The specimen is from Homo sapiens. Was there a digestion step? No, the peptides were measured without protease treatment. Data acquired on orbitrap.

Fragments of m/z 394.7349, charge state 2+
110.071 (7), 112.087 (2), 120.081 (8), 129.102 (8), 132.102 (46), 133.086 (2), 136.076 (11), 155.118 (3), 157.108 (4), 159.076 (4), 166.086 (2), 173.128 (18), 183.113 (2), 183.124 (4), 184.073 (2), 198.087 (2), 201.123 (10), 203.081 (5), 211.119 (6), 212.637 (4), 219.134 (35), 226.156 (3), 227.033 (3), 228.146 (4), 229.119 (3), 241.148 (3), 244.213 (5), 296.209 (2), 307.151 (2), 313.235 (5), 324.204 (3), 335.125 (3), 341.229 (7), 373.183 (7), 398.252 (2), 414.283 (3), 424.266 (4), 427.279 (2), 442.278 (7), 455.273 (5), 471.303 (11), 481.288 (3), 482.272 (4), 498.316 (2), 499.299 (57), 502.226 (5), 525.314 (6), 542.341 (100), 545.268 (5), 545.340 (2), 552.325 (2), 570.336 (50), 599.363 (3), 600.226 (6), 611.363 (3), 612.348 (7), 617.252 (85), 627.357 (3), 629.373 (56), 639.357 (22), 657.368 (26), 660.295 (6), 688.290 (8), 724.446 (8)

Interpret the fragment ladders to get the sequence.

The precursor m/z of 394.7349 at charge 2+ translates to a neutral mass of 787.455 Da.

The b ladder begins at 1.007 (a proton) and is read from the N-terminus:
b2 228.146: +227.139 = a gap that fits A + R, or L/I + N, or Q + V (order open)
b3 341.229: +113.083 = L/I
b4 442.278: +101.049 = T
b5 499.299: +57.021 = G
b6 570.336: +71.037 = A
b7 657.368: +87.032 = S
Remaining mass between the last b ion and MH+ - H2O: 113.08 = L/I

That gives (227.139 Da)LTGASL; these steps do not settle the rest. Each L may be isoleucine.

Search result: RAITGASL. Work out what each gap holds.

227.139 = RA (calculated 227.138)
Peptide mass: 787.455 Da (calculated).

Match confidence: confident
Peaks accounted for:
132.10  y1
219.13  y2
228.15  b2
341.23  b3
442.28  b4
499.30  b5
570.34  b6
657.37  b7
201.12  y2-H2O
211.12  b2-NH3
324.20  b3-NH3
424.27  b4-H2O
212.64  b4-H2O 2+
481.29  b5-H2O
482.27  b5-NH3
241.15  b5-H2O 2+
552.33  b6-H2O
639.36  b7-H2O
313.24  a3
414.28  a4
471.30  a5
542.34  a6
629.37  a7
159.08  int. TG
112.09  Imm-R-NH3